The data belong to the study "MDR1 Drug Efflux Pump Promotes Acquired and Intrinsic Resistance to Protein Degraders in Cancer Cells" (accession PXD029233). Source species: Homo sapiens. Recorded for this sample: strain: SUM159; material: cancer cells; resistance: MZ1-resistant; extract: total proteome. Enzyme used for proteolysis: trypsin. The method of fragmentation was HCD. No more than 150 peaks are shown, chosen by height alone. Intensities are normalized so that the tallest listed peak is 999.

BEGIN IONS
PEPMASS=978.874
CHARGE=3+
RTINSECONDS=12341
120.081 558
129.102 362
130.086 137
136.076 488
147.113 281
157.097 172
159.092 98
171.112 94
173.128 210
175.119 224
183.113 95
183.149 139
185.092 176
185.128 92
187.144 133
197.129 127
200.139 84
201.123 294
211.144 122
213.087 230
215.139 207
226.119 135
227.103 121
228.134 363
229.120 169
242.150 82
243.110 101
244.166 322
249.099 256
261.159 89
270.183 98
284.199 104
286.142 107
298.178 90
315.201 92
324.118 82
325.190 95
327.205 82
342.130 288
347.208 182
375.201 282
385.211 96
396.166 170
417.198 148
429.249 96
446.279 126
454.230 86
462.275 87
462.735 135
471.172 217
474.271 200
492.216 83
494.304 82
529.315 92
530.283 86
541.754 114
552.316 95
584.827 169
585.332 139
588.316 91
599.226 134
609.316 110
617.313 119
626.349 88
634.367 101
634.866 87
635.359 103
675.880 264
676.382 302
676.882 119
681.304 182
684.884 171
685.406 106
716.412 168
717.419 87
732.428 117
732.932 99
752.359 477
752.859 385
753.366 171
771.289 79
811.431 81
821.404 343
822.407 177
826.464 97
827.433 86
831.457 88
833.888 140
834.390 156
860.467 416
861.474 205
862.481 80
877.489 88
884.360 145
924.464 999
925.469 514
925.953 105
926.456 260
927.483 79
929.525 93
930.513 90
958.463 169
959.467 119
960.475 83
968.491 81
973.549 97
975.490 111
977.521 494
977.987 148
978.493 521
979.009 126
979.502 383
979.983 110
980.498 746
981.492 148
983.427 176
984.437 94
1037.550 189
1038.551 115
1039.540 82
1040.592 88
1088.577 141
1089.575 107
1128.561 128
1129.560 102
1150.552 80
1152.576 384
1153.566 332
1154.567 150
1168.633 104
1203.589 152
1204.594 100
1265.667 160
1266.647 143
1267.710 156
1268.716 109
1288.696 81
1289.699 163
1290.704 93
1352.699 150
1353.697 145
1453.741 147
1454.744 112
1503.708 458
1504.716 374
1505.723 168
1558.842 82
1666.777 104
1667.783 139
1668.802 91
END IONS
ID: VGAFVNKPINQVTLTSLDIPFAM(+15.99)FAPK
Estimated confidence: 90%
Lower-ranked matches: n/a
Modified residues: oxidation on M23; Formula: C137H216N32O37S; Monoisotopic mass: 2933.5725 Da; Explained intensity: 41%; Cleavages seen: 21 of 26; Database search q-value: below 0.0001; Protein: Autophagy-related protein 13 (ATG13, O75143); Organism: Homo sapiens; Precursor neutral mass: 2933.600 Da
Assignments: {"120.08": "imm F", "129.10": "a2", "130.09": "y1-NH3", "147.11": "y1", "157.10": "b2", "200.14": "a3", "228.13": "b3", "244.17": "y2", "298.18": "y3-NH3", "315.20": "y3", "325.19": "internal PIN", "347.21": "a4", "375.20": "b4", "417.20": "internal TSLD", "429.25": "internal IPFA", "446.28": "a5", "454.23": "y8-NH3++", "462.28": "y4", "462.74": "y8++", "474.27": "b5", "552.32": "internal PINQV", "584.83": "b11++", "585.33": "b11++ M+1", "588.32": "b6", "609.32": "y5", "634.37": "b12++", "634.87": "b12++ M+1", "675.88": "b13-H2O++", "676.38": "b13-NH3++", "676.88": "b13-NH3++ M+1", "681.30": "internal PFAM(+15.99)FA", "684.88": "b13++", "716.41": "b7", "717.42": "b7 M+1", "732.43": "b14-H2O++", "732.93": "b14-H2O++ M+1", "826.46": "b16-H2O++", "860.47": "y8-CH4SO", "861.47": "y8-CH4SO M+1", "862.48": "y8-CH4SO M+2", "924.46": "y8", "925.47": "y8 M+1", "973.55": "y9-CH4SO", "1037.55": "y9", "1038.55": "y9 M+1", "1040.59": "b10", "1088.58": "y10-CH4SO", "1089.58": "y10-CH4SO M+1", "1152.58": "y10", "1168.63": "b11", "1265.67": "y11", "1267.71": "b12", "1268.72": "b12 M+1", "1288.70": "y12-CH4SO", "1352.70": "y12", "1353.70": "y12 M+1", "1453.74": "y13", "1454.74": "y13 M+1"}
Another precursor seems to contribute: DPEEQGDIVVALYPYDGIHPDDLSFK, charge 3, m/z 978.14; its peaks: b2 213.09, b3 342.13, b4 471.17, y7 821.40, b8 884.36, y8 958.46, b9 983.43, y10 1128.56, y13 1503.71, y14 1666.78